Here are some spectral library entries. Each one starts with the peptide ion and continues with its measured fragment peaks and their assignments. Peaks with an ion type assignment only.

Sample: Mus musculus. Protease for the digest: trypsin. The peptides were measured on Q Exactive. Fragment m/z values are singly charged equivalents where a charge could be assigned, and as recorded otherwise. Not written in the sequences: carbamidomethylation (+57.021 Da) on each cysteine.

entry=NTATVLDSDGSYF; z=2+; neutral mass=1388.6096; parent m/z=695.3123
            mz  Intensity [%]     assignment
--------------------------------------------
       136.076            100     Y immonium
       120.081             56     F immonium
       166.086             38             y1
       216.098             23             b2
       469.241             17         b5-H2O
       370.171             16         b4-H2O
       329.150             15             y2
       388.184              7             b4
       201.123              7    internal TV
       198.087              5         b2-H2O
       287.135              5             b3
       173.129              5 internal TV-CO
       188.102              5             a2
       582.331              4         b6-H2O
       229.117              4    internal LD
       487.251              4             b5
       199.072              3         b2-NH3
//
P(correct): 99%

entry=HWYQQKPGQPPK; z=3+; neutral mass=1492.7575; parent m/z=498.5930
            mz  Intensity [%]     assignment
--------------------------------------------
       129.102            100         y1-H2O
       110.072             71     H immonium
       341.219             63             y3
       623.352             61             y6
       324.146             35             b2
       136.076             24     Y immonium
       244.166             22             y2
       296.152             18             a2
       147.113             16             y1
       487.209             15             b3
       469.197             13         b3-H2O
       130.086             12         y1-NH3
       615.268             12             b4
       743.330             10             b5
       226.155              8         y2-H2O
       283.142              7   internal PGQ
       159.092              6     W immonium
       323.208              6         y3-H2O
       195.113              6    internal PP
       380.194              5  internal PGQP
      1493.765              5      precursor
       155.082              5    internal PG
       751.443              4             y7
       568.764              3      b9-NH3 2+
       526.298              3             y5
       226.119              3    internal QP
       171.113              3          y3 2+
//
P(correct): 99%